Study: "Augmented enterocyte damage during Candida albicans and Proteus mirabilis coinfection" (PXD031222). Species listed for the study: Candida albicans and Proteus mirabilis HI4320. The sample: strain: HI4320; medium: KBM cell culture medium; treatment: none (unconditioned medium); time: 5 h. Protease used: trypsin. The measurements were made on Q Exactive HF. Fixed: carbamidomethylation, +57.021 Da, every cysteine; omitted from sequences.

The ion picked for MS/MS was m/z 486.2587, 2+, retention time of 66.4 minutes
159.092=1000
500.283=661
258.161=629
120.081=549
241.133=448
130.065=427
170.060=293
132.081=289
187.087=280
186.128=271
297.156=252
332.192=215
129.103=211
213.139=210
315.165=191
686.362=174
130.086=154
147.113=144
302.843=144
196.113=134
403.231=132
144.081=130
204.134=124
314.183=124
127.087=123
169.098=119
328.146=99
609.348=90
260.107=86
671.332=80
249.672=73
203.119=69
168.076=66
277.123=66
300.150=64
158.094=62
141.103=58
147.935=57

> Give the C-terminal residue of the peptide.
Lysine (K).

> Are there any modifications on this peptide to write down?
No, nothing to report.

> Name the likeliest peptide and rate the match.
WVWPAQGK (0.99)

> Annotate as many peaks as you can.
129.10  y1-H2O
130.09  y1-NH3
141.10  internal PA-CO
147.11  y1
159.09  W immonium
169.10  internal PA
204.13  y2
258.16  a2
297.16  internal PAQ
314.18  y3-H2O
315.17  y3-NH3
332.19  y3
403.23  y4
500.28  y5
686.36  y6

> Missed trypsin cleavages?
Zero.

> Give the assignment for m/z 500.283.
Peak at m/z 500.283, assigned y5: the last 5 residues (PAQGK), charge 1+.